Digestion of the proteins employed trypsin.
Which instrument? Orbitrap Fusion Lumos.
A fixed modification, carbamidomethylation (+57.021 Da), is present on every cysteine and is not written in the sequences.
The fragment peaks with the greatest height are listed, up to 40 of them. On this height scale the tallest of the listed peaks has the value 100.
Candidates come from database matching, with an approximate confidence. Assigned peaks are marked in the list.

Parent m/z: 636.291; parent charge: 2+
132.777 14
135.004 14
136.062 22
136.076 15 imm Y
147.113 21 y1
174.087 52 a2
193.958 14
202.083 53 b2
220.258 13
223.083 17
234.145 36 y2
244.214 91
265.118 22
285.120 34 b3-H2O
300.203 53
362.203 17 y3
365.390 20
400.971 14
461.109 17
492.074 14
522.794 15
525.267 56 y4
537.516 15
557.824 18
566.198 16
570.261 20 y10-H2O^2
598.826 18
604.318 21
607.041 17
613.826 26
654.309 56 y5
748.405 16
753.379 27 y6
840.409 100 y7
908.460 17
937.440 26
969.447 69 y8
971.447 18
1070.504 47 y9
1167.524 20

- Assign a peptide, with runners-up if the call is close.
  * NSTESVEYQSK: high

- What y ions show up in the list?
  y1, y2, y3, y4, y5, y6, y7, y8 and y9.